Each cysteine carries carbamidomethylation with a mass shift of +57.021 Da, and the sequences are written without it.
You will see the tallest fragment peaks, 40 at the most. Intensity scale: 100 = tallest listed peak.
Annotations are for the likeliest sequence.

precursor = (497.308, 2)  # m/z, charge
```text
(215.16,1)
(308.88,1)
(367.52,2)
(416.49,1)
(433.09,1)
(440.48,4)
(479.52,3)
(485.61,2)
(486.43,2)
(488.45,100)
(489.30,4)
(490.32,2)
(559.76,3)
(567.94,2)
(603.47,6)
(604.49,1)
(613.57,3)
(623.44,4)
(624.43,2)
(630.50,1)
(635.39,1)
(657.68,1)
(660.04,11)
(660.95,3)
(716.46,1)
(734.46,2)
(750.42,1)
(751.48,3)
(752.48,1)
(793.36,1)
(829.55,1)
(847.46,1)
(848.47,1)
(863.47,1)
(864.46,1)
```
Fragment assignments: y5 623.44; y6 +Q 751.48; b5-H2O 603.47; parent-H2O(2+) 488.45; b5-H2O isotope 604.49; y6 isotope 752.48
Suggested sequence: EIQHLLIK
ID confidence: 99%
Mods: none
Elemental formula: C46H80N12O12
Intensity explained: 65%
Cleavages seen: 2 of 7
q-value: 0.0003
Residues the ladder does not order: E1-I2, H4-K8

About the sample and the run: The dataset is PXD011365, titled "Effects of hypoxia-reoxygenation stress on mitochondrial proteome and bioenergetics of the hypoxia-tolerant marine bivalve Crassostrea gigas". Sample: Magallana gigas. Peptides were generated by digestion with trypsin. The fragment scans are low resolution (about ±0.5 m/z).